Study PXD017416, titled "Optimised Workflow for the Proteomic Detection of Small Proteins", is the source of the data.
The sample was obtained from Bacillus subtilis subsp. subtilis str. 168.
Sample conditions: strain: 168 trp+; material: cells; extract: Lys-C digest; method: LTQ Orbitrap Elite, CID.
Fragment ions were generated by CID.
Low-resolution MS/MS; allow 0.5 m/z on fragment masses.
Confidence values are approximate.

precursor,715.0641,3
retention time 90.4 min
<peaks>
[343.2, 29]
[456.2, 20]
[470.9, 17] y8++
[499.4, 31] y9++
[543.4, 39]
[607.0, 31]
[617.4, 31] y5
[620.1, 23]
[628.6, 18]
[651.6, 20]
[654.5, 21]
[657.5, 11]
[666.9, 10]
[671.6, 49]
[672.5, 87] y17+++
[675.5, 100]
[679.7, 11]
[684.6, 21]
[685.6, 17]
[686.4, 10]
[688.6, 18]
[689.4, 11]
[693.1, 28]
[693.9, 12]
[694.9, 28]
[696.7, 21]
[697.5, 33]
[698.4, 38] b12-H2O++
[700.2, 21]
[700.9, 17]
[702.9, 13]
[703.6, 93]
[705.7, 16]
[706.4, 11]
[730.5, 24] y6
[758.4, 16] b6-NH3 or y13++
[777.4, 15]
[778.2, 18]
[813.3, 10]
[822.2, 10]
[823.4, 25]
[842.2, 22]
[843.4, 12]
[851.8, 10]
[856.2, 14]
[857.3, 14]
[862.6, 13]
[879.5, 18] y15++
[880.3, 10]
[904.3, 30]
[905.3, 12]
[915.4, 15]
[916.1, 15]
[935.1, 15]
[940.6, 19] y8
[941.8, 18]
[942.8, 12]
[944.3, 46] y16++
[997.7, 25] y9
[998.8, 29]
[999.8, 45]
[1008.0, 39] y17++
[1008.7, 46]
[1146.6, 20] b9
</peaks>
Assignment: KQELEFELEGPIISNRLK
Probability: 99%
Modified residues: none; Chemical formula: C96H159N25O30; Calculated mass: 2142.1685 Da; Share of listed intensity explained: 26%; Backbone bonds with an ion: 7 of 17; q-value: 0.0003; Taxon: Bacillus subtilis; Neutral mass: 2142.170 Da